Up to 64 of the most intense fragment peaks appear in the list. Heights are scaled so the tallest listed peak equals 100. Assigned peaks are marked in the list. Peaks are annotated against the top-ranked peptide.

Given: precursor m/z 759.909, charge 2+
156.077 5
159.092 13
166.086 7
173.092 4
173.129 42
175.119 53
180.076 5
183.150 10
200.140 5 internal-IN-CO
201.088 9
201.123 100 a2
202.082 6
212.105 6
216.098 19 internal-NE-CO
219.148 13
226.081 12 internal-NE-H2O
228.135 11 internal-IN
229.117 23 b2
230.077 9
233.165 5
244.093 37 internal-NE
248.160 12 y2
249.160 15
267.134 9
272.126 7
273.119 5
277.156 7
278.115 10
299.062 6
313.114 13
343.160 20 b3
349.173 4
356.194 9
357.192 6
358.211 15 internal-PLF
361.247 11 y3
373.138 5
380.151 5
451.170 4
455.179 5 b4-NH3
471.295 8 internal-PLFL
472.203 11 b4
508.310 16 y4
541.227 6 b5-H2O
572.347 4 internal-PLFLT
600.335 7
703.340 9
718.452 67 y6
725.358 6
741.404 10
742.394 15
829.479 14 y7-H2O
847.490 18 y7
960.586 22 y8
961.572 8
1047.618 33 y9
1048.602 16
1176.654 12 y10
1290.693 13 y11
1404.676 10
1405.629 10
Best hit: DINESLEPLFLTK (99%)
PTMs: none
Molecular formula: C69H111N15O23
Calculated monoisotopic mass: 1517.7977 Da
Intensity explained: 56%
Cleavages seen: 9 of 12
Precursor neutral mass: 1517.803 Da
Order taken from the database: D1-I2, P8-L9, T12-K13

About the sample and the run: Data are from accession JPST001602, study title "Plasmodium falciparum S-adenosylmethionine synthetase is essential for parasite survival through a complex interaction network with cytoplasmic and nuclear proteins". The digestion used trypsin. MS/MS fragmentation: HCD.